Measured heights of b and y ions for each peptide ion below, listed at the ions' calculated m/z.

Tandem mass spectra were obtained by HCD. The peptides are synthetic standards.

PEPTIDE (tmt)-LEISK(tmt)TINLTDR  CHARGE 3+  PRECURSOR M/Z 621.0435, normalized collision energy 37
175.1190|100 "y1";
290.1459|4 "y2";
343.2543|19 "b1";
391.1936|4 "y3";
472.2969|29 "b2";
504.2776|5 "y4";
515.3391|20 "b5²⁺";
565.8629|28 "b6²⁺";
585.3809|11 "b3";
595.3588|4 "y8²⁺";
618.3206|10 "y5";
622.4049|21 "b7²⁺";
638.8748|13 "y9²⁺";
672.4130|4 "b4";
679.4264|54 "b8²⁺";
695.4168|21 "y10²⁺";
731.4046|6 "y6";
735.9684|17 "b9²⁺";
759.9381|29 "y11²⁺";
786.4922|7 "b10²⁺";
832.4523|10 "y7";
844.0057|63 "b11²⁺";
1276.7422|2 "y9"

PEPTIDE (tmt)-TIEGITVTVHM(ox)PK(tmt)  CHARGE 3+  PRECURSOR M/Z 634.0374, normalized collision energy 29
310.6856|2 "y3²⁺";
376.2757|12 "y1";
379.2151|39 "y4²⁺";
428.7492|2 "y5²⁺";
473.3285|100 "y2";
479.2731|7 "y6²⁺";
573.3445|2 "b3";
620.3639|27 "y3";
630.3660|3 "b4";
640.8742|73 "b10²⁺";
714.3919|68 "b11²⁺";
743.4501|16 "b5";
757.4228|25 "y4";
844.4977|10 "b6";
943.5662|8 "b7";
957.5389|3 "y6";
1044.6139|16 "b8";
1143.6823|15 "b9"

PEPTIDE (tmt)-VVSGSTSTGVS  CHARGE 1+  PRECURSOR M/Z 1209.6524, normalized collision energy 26
329.2386|13 "b1";
428.3070|26 "b2";
515.3391|16 "b3";
572.3605|8 "b4";
659.3926|17 "b5";
760.4402|24 "b6";
782.3527|3 "y9";
847.4723|24 "b7";
881.4211|6 "y10";
948.5200|33 "b8";
1005.5414|35 "b9";
1104.6099|100 "b10"

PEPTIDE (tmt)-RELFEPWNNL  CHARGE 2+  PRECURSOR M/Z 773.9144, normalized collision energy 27
246.1448|11 "y2";
360.1878|13 "y3";
386.2713|6 "b1";
452.7581|11 "b5²⁺";
501.2845|11 "b6²⁺";
515.3139|7 "b2";
594.3242|19 "b7²⁺";
628.3979|5 "b3";
643.3198|70 "y5";
651.3456|61 "b8²⁺";
708.3671|100 "b9²⁺";
772.3624|6 "y6";
775.4664|14 "b4";
904.5090|64 "b5";
919.4308|2 "y7";
1187.6411|12 "b7";
1301.6840|10 "b8"

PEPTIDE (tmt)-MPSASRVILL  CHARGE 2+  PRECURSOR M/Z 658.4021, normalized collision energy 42
132.1019|3 "y1";
245.1860|12 "y2";
361.2107|88 "b1";
430.2365|43 "b6²⁺";
458.2635|4 "b2";
479.7707|12 "b7²⁺";
536.3127|14 "b8²⁺";
545.2955|24 "b3";
592.8548|7 "b9²⁺";
613.4396|4 "y5";
616.3326|32 "b4";
700.4716|4 "y6";
703.3646|13 "b5";
771.5087|4 "y7";
858.5407|9 "y8";
955.5935|100 "y9"

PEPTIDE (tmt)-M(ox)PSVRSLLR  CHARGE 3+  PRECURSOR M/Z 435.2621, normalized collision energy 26
175.1190|67 "y1";
488.3191|33 "y4";
508.7917|33 "b7²⁺";
565.3337|100 "b8²⁺"

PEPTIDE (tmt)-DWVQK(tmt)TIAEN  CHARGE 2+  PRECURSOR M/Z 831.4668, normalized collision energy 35
133.0608|4 "y1";
345.1971|100 "b1";
531.2765|43 "b2";
558.3343|47 "b5²⁺";
608.8582|88 "b6²⁺";
630.3448|34 "b3";
665.4002|65 "b7²⁺";
700.9188|49 "b8²⁺";
758.4034|24 "b4";
765.4401|39 "b9²⁺";
904.5301|13 "y6";
1032.5887|13 "y7";
1131.6571|9 "y8";
1317.7365|8 "y9"

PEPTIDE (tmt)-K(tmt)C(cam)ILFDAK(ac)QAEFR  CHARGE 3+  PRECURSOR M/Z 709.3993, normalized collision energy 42
175.1190|96 "y1";
294.2177|22 "b1²⁺";
322.1874|80 "y2";
374.2330|100 "b2²⁺";
430.7751|69 "b3²⁺";
451.2299|12 "y3";
487.3171|47 "b4²⁺";
522.2671|27 "y4";
560.8513|13 "b5²⁺";
587.4281|21 "b1";
618.3647|100 "b6²⁺";
650.3256|22 "y5";
653.8833|24 "b7²⁺";
738.9361|14 "b8²⁺";
747.4587|17 "b2";
802.9654|5 "b9²⁺";
820.4312|16 "y6";
860.5428|11 "b3";
891.4683|76 "y7";
973.6269|9 "b4";
976.5394|3 "b12²⁺";
1006.4952|23 "y8";
1153.5636|20 "y9";
1235.7223|10 "b6";
1266.6477|12 "y10";
1306.7594|5 "b7";
1379.7318|3 "y11";
1539.7625|5 "y12"

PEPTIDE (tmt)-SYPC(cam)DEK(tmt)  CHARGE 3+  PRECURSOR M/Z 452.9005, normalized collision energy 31
376.2757|15 "y1";
390.6916|9 "y4²⁺";
439.2180|59 "y5²⁺";
480.2656|100 "b2";
505.3183|18 "y2";
620.3453|32 "y3";
737.3490|20 "b4";
780.3759|29 "y4";
877.4287|3 "y5"

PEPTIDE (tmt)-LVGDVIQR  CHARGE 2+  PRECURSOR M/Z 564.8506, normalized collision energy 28
175.1190|63 "y1";
303.1775|5 "y2";
343.2543|42 "b1";
416.2616|3 "y3";
442.3227|17 "b2";
515.3300|100 "y4";
614.3711|82 "b4";
630.3569|2 "y5";
687.3784|12 "y6";
713.4395|21 "b5";
786.4468|16 "y7";
826.5236|17 "b6";
954.5822|12 "b7"

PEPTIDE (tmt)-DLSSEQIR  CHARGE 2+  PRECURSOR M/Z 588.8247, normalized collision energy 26
175.1190|100 "y1";
288.2030|9 "y2";
345.1971|69 "b1";
416.2616|69 "y3";
458.2812|25 "b2";
545.3042|24 "y4";
632.3453|33 "b4";
719.3682|32 "y6";
761.3879|92 "b5";
832.4523|77 "y7";
889.4465|100 "b6";
1002.5305|74 "b7"